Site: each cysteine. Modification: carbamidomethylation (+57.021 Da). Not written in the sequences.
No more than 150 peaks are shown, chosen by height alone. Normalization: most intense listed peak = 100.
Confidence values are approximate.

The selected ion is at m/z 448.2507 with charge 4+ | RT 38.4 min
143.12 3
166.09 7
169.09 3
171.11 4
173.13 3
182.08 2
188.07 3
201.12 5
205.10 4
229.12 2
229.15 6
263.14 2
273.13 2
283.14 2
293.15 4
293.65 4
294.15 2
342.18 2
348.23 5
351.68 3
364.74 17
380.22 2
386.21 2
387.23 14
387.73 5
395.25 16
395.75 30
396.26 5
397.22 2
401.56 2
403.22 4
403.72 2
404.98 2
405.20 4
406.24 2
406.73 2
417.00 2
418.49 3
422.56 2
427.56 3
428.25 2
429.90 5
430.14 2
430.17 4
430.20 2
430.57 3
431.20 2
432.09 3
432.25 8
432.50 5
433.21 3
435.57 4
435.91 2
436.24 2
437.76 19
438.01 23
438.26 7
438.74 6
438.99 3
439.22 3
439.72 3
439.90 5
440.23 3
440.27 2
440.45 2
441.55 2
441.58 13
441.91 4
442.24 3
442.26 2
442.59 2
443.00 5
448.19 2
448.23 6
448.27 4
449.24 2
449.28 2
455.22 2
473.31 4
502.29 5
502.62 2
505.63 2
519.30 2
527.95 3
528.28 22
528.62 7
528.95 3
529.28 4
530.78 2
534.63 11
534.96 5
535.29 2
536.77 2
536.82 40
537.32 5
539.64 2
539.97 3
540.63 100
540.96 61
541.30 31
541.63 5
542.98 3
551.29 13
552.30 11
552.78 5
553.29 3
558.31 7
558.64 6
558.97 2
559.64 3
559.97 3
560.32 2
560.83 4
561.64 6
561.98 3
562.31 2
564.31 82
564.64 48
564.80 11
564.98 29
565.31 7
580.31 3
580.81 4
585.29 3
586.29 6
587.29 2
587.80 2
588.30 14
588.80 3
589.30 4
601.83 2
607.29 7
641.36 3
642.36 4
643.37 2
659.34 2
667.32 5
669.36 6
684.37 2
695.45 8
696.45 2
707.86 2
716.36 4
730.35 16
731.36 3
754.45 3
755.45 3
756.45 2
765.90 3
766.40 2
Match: VADLSRM[+15.9949]KTAIDNVKL - firm, 98%
Intensity explained: 41%; Bond coverage: 7 of 15; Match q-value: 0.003; Protein's organism: Chlamydomonas reinhardtii; Measured neutral mass: 1788.974 Da; Cleavage: one end was not made by the enzyme; Stretches of unproven order: L4-I11, K15-L16
Peak annotations: a2 at 143.12, b2 at 171.11, b11+++ at 401.56, y8-H2O++ at 428.25, p-CH4SO++++ at 432.25, p-CH4SO++++ isotope at 432.50, b12+++ at 439.90, b12+++ isotope at 440.23, y4 at 473.31, y13+++ at 502.29, y13+++ isotope at 502.62, b10-NH3++ at 536.77, y14+++ at 540.63, y14+++ isotope at 540.96, y14+++ 2nd isotope at 541.30, y14+++ 3rd isotope at 541.63, y15+++ at 564.31, y15+++ isotope at 564.64, y15+++ 2nd isotope at 564.98, y15+++ 3rd isotope at 565.31, b11++ at 601.83, b12++ at 659.34, b13-NH3++ at 707.86, b13++ at 716.36, y7-H2O at 754.45, b14++ at 765.90, b14++ isotope at 766.40

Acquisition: This sample is of Chlamydomonas reinhardtii origin. Conditions of this sample: run type: fraction series; strain: UTEX 90; material: whole-cell native extract; treatment: DSSO crosslinking (0.5 mM, 1 hour); extract: size exclusion chromatography fraction of native extract; fraction: SEC fraction 6. The protease used was chymotrypsin. Precursors were fragmented using CID; instrument: Orbitrap Fusion Lumos.